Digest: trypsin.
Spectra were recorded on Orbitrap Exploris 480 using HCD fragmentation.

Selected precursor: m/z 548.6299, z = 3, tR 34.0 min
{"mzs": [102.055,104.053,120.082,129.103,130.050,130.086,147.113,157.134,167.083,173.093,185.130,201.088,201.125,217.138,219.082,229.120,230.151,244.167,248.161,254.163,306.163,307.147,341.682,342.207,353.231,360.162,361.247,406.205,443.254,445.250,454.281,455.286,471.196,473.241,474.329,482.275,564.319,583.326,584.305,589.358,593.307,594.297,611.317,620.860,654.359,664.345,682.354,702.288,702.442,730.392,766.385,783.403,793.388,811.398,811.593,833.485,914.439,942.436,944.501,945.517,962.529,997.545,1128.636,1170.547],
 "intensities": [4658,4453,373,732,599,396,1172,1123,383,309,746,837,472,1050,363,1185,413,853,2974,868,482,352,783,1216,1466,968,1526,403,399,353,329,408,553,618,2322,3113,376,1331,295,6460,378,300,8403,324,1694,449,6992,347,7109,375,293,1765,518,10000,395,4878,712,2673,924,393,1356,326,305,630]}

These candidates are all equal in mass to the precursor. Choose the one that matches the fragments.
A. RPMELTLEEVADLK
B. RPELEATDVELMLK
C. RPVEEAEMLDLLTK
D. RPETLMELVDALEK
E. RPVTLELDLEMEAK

C. Totals of matched b and y ions: 2 for A, 2 for B, 19 for C, 2 for D and 4 for E.

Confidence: secure
Marked peaks: 102.06 = Imm-E | 104.05 = Imm-M | 129.10 = y1-H2O | 130.09 = y1-NH3 | 147.11 = y1 | 173.09 = EA-CO internal | 201.09 = EA internal | 201.13 = VE-CO internal | 229.12 = VE internal | 230.15 = y2-H2O | 248.16 = y2 | 254.16 = b2 | 306.16 = b5²⁺ | 341.68 = b6²⁺ | 353.23 = b3 | 360.16 = MLD internal | 361.25 = y3 | 406.21 = b7²⁺ | 443.25 = DLLT internal | 454.28 = a4 | 455.29 = LDLL internal | 473.24 = MLDL internal | 474.33 = y4 | 482.28 = b4 | 583.33 = a5 | 589.36 = y5 | 593.31 = b5-H2O | 611.32 = b5 | 654.36 = a6 | 664.35 = b6-H2O | 682.35 = b6 | 702.44 = y6 | 783.40 = a7 | 793.39 = b7-H2O | 811.40 = b7 | 833.49 = y7 | 914.44 = a8 | 942.44 = b8 | 962.53 = y8 | 1170.55 = b10